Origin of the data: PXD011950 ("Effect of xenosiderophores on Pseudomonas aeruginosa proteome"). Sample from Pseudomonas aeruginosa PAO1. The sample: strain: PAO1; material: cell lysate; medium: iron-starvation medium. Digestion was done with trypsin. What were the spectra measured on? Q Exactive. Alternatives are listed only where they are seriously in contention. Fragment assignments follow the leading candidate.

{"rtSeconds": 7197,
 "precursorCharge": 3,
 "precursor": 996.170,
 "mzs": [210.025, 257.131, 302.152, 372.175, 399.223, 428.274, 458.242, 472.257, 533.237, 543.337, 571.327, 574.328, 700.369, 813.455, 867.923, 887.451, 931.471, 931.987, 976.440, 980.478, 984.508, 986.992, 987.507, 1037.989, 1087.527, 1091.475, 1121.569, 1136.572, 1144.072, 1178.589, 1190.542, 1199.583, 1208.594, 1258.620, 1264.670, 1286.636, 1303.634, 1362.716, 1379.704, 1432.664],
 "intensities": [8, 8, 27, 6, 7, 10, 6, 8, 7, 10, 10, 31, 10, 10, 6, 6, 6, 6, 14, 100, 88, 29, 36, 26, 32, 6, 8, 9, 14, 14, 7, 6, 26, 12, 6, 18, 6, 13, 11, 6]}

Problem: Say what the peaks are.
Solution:
- y6+, 574.328
- y9+ +PTD, 887.451
- y10+ +P, 984.508
- y11+ +H, 1121.569
- y12+ +G, 1178.589
- y14+ +AL, 1362.716
- y18++, 867.923
- y20++ +PQ, 980.478
- y21++ +D, 1037.989
- y22++ +V, 1087.527
- y23++ +I, 1144.072
- y24++ +E, 1208.594
- y26++ +GV, 1286.636
- b3+ +GLM, 302.152
- b5+ +LG, 472.257
- b6+ +V, 571.327
- b7+ +E, 700.369
- b8+ +I, 813.455
- y24-H2O++, 1199.583
- int(LGVE), 399.223

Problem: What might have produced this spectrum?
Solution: GLMLGVEIVDPQGEADALGHPPTDGALASR
ID confidence: 0.99

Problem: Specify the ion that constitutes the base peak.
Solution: Assignment for m/z 980.478: y20++, i.e. the last 20 residues (PQGEADALGHPPTDGALASR), charge 2+.